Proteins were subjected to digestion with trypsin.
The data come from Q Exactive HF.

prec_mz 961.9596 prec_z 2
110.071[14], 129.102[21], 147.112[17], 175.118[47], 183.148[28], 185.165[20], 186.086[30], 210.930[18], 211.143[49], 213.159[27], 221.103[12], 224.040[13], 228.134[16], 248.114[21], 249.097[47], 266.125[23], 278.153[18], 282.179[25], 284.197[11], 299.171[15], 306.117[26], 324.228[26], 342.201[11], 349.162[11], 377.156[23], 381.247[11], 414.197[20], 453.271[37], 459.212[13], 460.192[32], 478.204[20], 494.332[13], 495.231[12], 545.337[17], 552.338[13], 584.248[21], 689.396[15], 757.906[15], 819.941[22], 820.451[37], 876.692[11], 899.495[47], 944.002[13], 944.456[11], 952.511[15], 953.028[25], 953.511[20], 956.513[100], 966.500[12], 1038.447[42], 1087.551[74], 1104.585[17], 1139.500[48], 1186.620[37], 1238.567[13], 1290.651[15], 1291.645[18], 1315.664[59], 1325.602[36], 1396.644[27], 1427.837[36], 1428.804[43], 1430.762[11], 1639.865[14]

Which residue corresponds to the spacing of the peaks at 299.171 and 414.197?
The separation is 115.026, consistent with aspartate (D) at residue mass 115.027.

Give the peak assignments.
y1 +R 175.118
y4 +MYD 584.248
y8 1038.447
y9 +T 1139.500
y10 +V 1238.567
y11 +S 1325.602
y12 +A 1396.644
b2 +AN 186.086
b3 +L 299.171
b4 +D 414.197

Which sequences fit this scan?
ANLDLASVTPELDMYDR - very strong, 99%
Likely co-fragmented peptide: LVAPLIEVMGPAADELKR (2+), giving b2 213.159, b3 284.197, b4 381.247, b5 494.332, y4 545.337, y8 899.495, y9 956.513, y10 1087.551, y11 1186.620, y12 1315.664